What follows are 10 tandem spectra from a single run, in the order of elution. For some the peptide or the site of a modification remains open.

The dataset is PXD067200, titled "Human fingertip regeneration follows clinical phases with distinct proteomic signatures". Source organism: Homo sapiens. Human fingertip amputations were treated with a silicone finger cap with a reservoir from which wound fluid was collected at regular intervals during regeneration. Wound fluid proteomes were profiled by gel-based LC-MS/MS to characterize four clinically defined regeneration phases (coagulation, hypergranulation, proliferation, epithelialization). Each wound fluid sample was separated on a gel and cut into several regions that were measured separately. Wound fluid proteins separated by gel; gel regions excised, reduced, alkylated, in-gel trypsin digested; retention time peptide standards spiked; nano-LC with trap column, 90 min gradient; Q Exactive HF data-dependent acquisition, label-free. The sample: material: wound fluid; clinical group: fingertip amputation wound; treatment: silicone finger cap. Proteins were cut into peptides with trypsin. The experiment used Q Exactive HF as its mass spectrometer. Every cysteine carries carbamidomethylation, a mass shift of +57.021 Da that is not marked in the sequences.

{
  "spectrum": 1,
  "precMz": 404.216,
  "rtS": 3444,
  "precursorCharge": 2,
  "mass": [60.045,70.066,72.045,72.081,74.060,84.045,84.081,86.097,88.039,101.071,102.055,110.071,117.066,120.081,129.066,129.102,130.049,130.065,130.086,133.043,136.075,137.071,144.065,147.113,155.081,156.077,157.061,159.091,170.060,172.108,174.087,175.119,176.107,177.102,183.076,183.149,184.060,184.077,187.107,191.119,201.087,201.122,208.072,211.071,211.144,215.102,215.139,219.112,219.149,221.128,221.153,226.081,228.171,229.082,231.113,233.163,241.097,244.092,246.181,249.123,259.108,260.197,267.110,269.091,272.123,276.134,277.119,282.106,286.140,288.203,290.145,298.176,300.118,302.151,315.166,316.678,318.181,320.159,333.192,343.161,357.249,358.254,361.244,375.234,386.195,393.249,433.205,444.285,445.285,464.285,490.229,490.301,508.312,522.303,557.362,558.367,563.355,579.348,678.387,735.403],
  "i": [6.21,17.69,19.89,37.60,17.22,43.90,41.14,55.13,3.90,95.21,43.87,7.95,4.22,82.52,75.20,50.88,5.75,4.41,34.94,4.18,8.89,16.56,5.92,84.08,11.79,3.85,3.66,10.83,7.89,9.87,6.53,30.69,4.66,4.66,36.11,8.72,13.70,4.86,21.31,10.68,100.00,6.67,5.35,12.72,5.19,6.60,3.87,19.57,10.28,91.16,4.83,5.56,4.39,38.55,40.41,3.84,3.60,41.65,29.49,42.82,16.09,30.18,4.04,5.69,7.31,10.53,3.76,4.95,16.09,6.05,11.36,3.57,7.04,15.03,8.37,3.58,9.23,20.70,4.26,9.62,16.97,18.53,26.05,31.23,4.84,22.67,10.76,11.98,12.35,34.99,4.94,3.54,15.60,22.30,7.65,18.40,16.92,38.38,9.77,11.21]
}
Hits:
1. [Acetyl]-GEAFTLK	likely, 75%
Observed mass: 806.417 Da
Peak labels:
m/z 201.087: a2
m/z 147.113: y1
m/z 120.081: immonium F
m/z 86.097: immonium L/I
m/z 129.102: y1-H2O
m/z 84.045: immonium E-H2O
m/z 102.055: immonium E
m/z 84.081: immonium K-NH3
m/z 229.082: b2
m/z 579.348: y5
m/z 130.086: y1-NH3
m/z 260.197: y2
m/z 361.244: y3
m/z 320.159: int AFT
m/z 72.045: a1
m/z 74.060: immonium T
m/z 508.312: y4
m/z 302.151: int AFT-H2O
m/z 211.071: b2-H2O
m/z 272.123: a3
m/z 300.118: b3
m/z 282.106: b3-H2O
m/z 490.301: y4-H2O

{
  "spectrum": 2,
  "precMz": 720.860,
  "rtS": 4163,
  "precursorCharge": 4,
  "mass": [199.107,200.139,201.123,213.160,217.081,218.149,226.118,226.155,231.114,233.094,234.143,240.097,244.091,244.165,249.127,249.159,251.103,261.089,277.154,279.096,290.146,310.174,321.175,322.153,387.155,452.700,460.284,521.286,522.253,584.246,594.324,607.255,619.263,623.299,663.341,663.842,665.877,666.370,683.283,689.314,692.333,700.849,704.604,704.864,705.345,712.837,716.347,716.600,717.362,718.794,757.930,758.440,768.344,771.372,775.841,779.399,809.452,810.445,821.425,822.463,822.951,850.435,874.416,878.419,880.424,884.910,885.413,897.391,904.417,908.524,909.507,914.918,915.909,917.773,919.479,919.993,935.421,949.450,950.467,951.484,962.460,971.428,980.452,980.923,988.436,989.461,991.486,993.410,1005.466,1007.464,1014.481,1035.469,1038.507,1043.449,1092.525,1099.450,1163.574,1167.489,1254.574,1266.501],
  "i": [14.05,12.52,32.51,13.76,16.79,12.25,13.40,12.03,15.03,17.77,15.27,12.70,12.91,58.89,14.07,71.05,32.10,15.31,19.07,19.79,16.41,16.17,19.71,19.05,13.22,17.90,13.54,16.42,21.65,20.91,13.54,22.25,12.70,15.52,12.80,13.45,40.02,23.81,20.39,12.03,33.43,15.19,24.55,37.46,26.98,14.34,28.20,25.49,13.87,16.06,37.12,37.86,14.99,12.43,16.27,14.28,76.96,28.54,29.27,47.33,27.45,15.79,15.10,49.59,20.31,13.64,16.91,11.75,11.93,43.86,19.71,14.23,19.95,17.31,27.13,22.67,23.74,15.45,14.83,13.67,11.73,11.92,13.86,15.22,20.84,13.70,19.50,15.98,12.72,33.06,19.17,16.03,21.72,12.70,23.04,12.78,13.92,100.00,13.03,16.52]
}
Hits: unknown
Observed mass: 2879.411 Da

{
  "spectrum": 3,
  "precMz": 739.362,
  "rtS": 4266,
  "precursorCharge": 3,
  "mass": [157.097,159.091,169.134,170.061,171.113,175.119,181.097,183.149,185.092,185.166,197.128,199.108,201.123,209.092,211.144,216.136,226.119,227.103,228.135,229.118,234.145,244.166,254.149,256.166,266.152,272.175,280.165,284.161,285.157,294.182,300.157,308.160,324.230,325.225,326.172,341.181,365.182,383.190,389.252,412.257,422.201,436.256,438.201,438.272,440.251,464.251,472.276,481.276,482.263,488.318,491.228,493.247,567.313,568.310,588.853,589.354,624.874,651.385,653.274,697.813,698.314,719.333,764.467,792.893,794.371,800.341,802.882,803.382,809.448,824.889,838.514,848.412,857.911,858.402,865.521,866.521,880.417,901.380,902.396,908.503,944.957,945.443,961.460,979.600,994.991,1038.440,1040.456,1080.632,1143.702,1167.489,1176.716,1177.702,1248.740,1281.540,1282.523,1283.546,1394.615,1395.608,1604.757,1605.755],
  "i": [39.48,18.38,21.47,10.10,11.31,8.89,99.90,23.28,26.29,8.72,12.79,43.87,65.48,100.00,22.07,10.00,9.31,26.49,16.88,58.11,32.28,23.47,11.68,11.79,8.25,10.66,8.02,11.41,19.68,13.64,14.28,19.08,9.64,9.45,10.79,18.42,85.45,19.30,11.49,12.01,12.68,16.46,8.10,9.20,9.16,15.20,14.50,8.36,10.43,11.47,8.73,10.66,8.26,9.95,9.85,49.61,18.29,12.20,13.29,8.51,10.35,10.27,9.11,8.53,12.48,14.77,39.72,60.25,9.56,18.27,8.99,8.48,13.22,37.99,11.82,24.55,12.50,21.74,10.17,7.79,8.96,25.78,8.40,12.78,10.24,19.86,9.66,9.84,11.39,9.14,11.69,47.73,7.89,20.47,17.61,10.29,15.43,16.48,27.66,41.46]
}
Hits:
1. SPVGVQPILNEHTFCVGM[Oxidation]SK	unlikely, 25%
2. SPVGVQPILNEH[Oxidation]TFCVGMSK	unlikely, 10%
Observed mass: 2215.064 Da
Peak labels (first sequence):
m/z 157.097: a2
m/z 234.145: y2
m/z 185.092: b2
m/z 341.181: b4
m/z 824.889: y14++
m/z 880.417: y15-NH3++
m/z 412.257: a5
m/z 256.166: a3
m/z 284.161: b3
m/z 216.136: y2-H2O
m/z 568.310: b6
m/z 440.251: b5
m/z 792.893: y14-CH4SO++
m/z 266.152: b3-H2O
m/z 438.201: y4

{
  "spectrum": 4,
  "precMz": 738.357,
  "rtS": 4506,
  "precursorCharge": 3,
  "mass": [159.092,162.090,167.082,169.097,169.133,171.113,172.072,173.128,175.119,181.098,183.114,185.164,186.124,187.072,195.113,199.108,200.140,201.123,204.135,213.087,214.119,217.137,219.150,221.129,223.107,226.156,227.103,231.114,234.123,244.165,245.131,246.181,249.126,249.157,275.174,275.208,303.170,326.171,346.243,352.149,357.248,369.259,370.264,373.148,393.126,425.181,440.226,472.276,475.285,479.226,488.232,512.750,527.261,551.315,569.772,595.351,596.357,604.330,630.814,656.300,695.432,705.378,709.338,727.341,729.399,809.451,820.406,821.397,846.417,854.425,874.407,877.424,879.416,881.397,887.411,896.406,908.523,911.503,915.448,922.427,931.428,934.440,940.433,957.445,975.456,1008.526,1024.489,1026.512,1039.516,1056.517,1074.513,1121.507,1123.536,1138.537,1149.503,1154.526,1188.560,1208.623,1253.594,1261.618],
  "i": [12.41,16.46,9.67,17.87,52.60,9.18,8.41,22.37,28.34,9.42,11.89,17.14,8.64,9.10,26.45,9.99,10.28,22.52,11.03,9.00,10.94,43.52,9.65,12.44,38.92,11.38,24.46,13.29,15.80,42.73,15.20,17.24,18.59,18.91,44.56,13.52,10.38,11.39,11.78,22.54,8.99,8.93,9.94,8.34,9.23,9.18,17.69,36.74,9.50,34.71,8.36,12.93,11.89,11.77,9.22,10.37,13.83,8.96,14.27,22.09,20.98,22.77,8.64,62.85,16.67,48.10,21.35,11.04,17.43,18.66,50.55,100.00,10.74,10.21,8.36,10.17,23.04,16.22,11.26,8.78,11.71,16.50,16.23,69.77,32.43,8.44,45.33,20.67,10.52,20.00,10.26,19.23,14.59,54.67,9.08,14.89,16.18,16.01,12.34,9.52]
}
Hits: no reliable match
Observed mass: 2212.049 Da

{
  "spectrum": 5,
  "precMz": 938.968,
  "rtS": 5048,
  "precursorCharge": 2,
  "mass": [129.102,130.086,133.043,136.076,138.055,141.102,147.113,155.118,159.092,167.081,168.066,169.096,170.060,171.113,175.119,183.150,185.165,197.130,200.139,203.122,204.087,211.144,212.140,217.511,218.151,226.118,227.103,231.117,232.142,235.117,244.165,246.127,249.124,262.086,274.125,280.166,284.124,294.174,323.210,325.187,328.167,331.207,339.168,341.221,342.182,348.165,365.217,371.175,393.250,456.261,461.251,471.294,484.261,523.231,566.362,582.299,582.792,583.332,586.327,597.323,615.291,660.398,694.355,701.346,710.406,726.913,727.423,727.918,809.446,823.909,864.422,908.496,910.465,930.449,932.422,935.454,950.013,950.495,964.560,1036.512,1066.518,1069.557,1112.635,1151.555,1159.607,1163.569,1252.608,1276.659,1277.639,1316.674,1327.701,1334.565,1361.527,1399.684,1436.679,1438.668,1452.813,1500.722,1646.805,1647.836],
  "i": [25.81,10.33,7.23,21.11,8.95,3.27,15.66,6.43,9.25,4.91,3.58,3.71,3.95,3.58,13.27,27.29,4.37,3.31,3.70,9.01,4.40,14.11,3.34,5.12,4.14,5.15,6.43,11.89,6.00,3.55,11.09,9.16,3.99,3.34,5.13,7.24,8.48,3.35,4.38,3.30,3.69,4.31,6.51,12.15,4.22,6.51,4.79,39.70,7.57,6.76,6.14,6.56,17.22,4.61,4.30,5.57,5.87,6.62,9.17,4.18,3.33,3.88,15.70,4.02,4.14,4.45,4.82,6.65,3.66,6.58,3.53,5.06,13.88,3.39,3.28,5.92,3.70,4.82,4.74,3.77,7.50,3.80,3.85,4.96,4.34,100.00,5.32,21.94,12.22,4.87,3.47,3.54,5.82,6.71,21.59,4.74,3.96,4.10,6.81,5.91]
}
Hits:
1. VMPICLPSK[Acetyl]DYAEVGR	probable, 85%
Molecular formula: C82H133N21O25S2
Protein's organism: Homo sapiens
Observed mass: 1875.921 Da
Peak labels:
m/z 1163.569: y10
m/z 371.175: int PIC
m/z 1276.659: y11
m/z 1436.679: y12
m/z 136.076: immonium Y
m/z 484.261: int PICL
m/z 694.355: y6
m/z 175.119: y1
m/z 231.117: b2
m/z 203.122: a2
m/z 1066.518: y9
m/z 133.043: immonium C(cam)
m/z 1646.805: y14
m/z 1399.684: b12-H2O
m/z 823.909: y14++
m/z 232.142: y2
m/z 582.299: y10++
m/z 331.207: y3
m/z 328.167: b3
m/z 930.449: precursor-NH3++

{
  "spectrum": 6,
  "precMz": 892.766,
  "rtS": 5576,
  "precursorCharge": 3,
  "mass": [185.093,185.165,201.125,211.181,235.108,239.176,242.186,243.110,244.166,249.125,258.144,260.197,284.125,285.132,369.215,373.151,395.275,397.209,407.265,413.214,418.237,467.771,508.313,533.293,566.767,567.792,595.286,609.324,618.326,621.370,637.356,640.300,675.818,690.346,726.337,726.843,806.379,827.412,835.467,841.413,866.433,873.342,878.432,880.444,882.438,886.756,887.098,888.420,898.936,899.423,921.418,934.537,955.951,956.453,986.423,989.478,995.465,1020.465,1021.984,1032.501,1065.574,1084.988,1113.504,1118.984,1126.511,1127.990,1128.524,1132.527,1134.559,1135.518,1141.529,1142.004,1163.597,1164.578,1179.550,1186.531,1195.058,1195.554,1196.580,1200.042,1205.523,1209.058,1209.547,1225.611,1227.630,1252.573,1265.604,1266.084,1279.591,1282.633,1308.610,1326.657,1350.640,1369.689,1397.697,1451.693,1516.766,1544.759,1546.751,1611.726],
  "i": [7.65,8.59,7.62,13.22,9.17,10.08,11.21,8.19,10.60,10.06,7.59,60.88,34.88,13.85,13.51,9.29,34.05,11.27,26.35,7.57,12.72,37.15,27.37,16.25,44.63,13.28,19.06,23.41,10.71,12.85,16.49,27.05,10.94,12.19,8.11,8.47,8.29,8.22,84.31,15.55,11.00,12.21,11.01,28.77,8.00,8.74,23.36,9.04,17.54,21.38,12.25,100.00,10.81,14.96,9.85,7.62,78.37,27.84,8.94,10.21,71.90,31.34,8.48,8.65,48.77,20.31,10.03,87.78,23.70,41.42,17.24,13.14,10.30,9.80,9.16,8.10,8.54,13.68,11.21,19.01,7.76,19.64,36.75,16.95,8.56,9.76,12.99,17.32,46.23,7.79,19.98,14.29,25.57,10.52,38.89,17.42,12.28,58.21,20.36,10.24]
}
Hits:
1. [Delta:H(2)C(2)]-LVRPEVDVMCTAFHDNEETFLK	unlikely, 35%
Observed mass: 2675.276 Da
Peak labels:
m/z 934.537: b8
m/z 1132.527: y9
m/z 835.467: b7
m/z 995.465: y8
m/z 1065.574: b9
m/z 260.197: y2
m/z 1544.759: b13
m/z 1126.511: b19-H2O++
m/z 1279.591: y10
m/z 566.767: y9++
m/z 1135.518: b19++
m/z 1397.697: b12
m/z 467.771: b8++
m/z 395.275: b3
m/z 1084.988: b18++
m/z 880.444: y7
m/z 1020.465: b17++
m/z 508.313: y4
m/z 640.300: y10++
m/z 407.265: y3
m/z 1350.640: y11
m/z 887.098: precursor-NH3+++
m/z 1209.058: b20++
m/z 1200.042: b20-H2O++
m/z 898.936: b15++
m/z 1451.693: y12
m/z 1141.529: y19++
m/z 1225.611: b10
m/z 637.356: y5
m/z 533.293: b9++
m/z 841.413: b14++
m/z 956.453: b16++ 13C
m/z 1326.657: b11
m/z 285.132: int FH
m/z 211.181: a2
m/z 1265.604: b21++
m/z 621.370: b5
m/z 418.237: b7++
m/z 1516.766: a13
m/z 921.418: y15++
m/z 690.346: b12-H2O++
m/z 242.186: y2-H2O
m/z 675.818: y11++
m/z 955.951: b16++
m/z 1369.689: a12
m/z 1611.726: y13
m/z 239.176: b2
m/z 249.125: int TF
m/z 886.756: precursor-H2O+++
m/z 726.843: y12++ 13C
m/z 726.337: y12++

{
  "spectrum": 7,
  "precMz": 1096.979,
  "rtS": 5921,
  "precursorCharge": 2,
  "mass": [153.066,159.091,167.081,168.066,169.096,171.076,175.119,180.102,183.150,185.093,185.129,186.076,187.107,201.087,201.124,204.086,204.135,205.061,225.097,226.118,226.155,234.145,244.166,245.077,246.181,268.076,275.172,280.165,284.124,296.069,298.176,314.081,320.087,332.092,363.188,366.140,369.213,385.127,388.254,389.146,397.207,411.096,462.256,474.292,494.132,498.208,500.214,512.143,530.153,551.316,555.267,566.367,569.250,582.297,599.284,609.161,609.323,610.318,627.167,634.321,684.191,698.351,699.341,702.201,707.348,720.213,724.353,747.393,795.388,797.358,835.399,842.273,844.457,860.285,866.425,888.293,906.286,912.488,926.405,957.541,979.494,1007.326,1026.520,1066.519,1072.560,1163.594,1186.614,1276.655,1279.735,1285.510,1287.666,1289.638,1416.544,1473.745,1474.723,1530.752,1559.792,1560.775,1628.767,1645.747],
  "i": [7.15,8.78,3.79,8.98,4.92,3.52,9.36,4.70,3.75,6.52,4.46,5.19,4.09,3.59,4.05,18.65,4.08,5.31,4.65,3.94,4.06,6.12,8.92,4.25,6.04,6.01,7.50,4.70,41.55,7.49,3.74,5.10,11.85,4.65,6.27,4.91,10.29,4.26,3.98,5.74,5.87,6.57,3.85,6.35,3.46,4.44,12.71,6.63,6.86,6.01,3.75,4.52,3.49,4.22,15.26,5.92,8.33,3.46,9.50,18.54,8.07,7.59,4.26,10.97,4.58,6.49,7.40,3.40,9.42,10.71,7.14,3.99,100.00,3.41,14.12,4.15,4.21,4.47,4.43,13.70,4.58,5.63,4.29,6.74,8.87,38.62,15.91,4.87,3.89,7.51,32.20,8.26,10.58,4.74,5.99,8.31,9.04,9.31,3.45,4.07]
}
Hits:
1. [Acetyl]-ECDTDGWTNDIPICEVVK	probable, 90%
Molecular formula: C92H141N23O35S2
Protein's organism: Homo sapiens
Observed mass: 2191.943 Da
Peak labels:
m/z 844.457: y7
m/z 1287.666: y11
m/z 634.321: y5
m/z 1186.614: y10
m/z 599.284: int PICEV
m/z 957.541: y8
m/z 500.214: int PICE
m/z 702.201: b6-H2O
m/z 1072.560: y9
m/z 159.091: immonium W
m/z 1530.752: y13
m/z 698.351: int PICEVV
m/z 530.153: b4-H2O
m/z 720.213: b6
m/z 474.292: y4
m/z 246.181: y2
m/z 389.146: int CEV
m/z 1007.326: b8
m/z 314.081: b2-H2O
m/z 1473.745: y12
m/z 332.092: b2
m/z 906.286: b7
m/z 888.293: b7-H2O
m/z 1628.767: y14-NH3
m/z 747.393: y6

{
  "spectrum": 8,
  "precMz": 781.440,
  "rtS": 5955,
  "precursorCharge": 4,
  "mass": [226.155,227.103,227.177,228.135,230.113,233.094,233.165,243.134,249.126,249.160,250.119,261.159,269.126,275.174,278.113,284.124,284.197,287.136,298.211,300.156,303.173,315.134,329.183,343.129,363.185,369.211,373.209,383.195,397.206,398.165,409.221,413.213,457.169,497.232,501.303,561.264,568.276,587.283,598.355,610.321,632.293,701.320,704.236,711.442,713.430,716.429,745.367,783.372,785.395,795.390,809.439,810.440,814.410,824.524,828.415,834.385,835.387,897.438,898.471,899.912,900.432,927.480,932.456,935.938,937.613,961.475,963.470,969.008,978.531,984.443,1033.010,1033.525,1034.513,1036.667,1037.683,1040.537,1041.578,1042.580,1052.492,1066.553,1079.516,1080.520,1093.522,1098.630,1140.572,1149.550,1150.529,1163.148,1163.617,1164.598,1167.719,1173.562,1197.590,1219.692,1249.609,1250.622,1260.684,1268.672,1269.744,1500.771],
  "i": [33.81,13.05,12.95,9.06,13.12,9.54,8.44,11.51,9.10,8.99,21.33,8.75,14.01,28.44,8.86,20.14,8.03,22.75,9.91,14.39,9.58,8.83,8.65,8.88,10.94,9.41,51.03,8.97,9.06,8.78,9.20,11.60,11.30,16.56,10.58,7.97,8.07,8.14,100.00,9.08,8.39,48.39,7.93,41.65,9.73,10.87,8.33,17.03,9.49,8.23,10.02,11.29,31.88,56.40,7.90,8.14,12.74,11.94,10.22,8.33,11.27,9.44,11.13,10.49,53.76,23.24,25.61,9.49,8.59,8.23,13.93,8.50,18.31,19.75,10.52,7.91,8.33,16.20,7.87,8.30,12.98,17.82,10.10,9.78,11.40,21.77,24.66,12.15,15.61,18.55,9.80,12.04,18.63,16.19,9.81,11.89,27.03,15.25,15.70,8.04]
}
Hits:
1. VAEGTQVLELPFK[Trimethyl]GDDITMVLILPKPEK	unlikely, 35%
Observed mass: 3121.731 Da
Peak labels:
m/z 598.355: y5
m/z 824.524: y7
m/z 937.613: y8
m/z 373.209: y3
m/z 711.442: y6
m/z 287.136: int GTQ
m/z 1036.667: y9
m/z 1219.692: y21++
m/z 300.156: b3
m/z 269.126: int GTQ-H2O
m/z 1163.148: y20++
m/z 501.303: y4
m/z 1167.719: y10
m/z 1098.630: y19++
m/z 927.480: b9
m/z 329.183: int TQV
m/z 978.531: b18++
m/z 568.276: b6-H2O

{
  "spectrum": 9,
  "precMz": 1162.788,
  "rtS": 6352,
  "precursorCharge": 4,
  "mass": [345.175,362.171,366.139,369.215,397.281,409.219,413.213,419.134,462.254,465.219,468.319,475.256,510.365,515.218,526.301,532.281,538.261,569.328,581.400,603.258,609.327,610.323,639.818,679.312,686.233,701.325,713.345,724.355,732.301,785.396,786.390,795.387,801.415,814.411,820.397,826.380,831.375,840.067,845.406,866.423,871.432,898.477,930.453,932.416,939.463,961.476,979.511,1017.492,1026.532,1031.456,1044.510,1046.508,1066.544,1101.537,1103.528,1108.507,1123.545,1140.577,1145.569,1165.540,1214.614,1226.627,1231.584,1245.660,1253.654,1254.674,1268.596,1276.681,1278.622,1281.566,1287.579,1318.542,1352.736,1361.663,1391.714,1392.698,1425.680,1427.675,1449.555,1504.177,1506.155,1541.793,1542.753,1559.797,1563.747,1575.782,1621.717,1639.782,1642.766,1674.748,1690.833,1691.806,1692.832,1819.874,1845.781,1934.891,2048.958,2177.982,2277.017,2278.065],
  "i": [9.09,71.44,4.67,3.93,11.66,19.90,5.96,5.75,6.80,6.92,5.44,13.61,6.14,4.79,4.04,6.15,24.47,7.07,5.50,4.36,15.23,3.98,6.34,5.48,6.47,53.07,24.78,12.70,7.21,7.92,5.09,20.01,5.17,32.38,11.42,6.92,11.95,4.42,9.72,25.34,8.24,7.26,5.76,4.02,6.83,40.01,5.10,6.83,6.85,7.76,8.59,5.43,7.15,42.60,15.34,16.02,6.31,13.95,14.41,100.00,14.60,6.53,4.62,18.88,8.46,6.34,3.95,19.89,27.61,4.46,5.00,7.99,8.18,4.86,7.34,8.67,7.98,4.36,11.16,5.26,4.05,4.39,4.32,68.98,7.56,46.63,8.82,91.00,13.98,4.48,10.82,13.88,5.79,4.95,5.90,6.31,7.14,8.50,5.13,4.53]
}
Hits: unassigned
Observed mass: 4647.123 Da

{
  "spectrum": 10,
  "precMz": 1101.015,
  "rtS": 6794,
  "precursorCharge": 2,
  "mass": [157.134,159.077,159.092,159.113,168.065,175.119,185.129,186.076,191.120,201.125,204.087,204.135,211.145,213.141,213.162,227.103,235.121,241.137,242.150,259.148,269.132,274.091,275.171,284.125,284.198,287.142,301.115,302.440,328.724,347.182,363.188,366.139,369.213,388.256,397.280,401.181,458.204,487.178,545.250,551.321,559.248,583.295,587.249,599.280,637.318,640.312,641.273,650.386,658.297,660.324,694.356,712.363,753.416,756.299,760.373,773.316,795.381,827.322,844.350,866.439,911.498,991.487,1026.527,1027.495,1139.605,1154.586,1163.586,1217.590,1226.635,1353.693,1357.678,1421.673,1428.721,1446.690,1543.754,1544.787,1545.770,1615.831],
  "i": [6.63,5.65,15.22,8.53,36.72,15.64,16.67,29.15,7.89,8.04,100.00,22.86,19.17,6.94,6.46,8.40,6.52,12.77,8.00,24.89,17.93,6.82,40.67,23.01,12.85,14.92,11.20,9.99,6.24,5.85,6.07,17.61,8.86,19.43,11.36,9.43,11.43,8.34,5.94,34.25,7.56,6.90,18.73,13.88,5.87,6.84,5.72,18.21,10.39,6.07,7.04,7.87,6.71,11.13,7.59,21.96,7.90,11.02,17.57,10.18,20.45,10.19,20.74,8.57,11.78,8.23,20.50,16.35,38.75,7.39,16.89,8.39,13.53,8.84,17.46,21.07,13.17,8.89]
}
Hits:
1. [Acetyl]-IMNGEADAMSLDGGFVYIAGK	probable, 85%
Molecular formula: C96H149N23O32S2
Protein's organism: Homo sapiens
Observed mass: 2200.015 Da
Peak labels:
m/z 275.171: y3
m/z 1226.635: y12
m/z 551.321: y5
m/z 259.148: a2
m/z 204.135: y2
m/z 773.316: b7
m/z 1026.527: y10
m/z 911.498: y9
m/z 388.256: y4
m/z 587.249: b5
m/z 650.386: y6
m/z 269.132: b2-H2O
m/z 844.350: b8
m/z 1543.754: y15
m/z 1357.678: y13
m/z 287.142: b2
m/z 1428.721: y14
m/z 1139.605: y11
m/z 458.204: b4
m/z 301.115: int NGE
m/z 756.299: b7-NH3
m/z 827.322: b8-NH3
m/z 658.297: b6
m/z 401.181: b3
m/z 242.150: int IAG